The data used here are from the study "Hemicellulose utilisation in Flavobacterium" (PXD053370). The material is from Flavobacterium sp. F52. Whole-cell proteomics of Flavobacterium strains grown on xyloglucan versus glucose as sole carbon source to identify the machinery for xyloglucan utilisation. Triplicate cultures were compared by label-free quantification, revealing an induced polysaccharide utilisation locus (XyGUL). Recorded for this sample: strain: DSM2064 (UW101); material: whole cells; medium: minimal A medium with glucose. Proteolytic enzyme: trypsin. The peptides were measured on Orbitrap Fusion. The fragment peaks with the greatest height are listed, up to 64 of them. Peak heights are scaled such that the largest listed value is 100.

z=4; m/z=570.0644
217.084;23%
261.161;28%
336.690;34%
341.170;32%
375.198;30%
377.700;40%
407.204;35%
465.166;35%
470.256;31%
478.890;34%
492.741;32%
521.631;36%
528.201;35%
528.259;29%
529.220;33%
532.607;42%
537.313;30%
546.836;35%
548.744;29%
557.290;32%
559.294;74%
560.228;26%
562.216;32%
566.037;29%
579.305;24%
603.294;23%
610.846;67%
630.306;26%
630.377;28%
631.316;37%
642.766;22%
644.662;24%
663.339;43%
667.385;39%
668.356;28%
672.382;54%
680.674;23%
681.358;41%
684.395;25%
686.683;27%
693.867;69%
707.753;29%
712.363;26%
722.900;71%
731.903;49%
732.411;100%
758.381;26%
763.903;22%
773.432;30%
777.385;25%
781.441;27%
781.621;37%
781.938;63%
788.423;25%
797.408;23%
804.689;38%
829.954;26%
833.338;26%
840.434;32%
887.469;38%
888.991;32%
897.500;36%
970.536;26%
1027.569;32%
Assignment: FININNVELFIEKEADKIK
Confidence in the match: 0.90
Share of listed intensity explained: 16%
Backbone bonds with an ion: 7 of 18
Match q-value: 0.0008
Observed mass: 2276.228 Da
Order taken from the database: F1-I2, I4-N6, I11-K19
Assigned peaks:
217.084;23% unknown
261.161;28% b2
336.690;34% unknown
341.170;32% unknown
375.198;30% b3
377.700;40% unknown
407.204;35% unknown
465.166;35% unknown
470.256;31% unknown
478.890;34% unknown
492.741;32% unknown
521.631;36% unknown
528.201;35% unknown
528.259;29% unknown
529.220;33% unknown
532.607;42% unknown
537.313;30% y9++
546.836;35% unknown
548.744;29% unknown
557.290;32% unknown
559.294;74% unknown
560.228;26% unknown
562.216;32% unknown
566.037;29% unknown
579.305;24% unknown
603.294;23% unknown
610.846;67% y10++
630.306;26% unknown
630.377;28% unknown
631.316;37% unknown
642.766;22% unknown
644.662;24% unknown
663.339;43% unknown
667.385;39% y11++
668.356;28% unknown
672.382;54% unknown
680.674;23% unknown
681.358;41% unknown
684.395;25% unknown
686.683;27% unknown
693.867;69% unknown
707.753;29% unknown
712.363;26% unknown
722.900;71% y12-H2O++
731.903;49% y12++
732.411;100% unknown
758.381;26% unknown
763.903;22% unknown
773.432;30% unknown
777.385;25% unknown
781.441;27% y13++
781.621;37% unknown
781.938;63% unknown
788.423;25% unknown
797.408;23% unknown
804.689;38% unknown
829.954;26% y14-NH3++
833.338;26% unknown
840.434;32% unknown
887.469;38% unknown
888.991;32% unknown
897.500;36% unknown
970.536;26% unknown
1027.569;32% unknown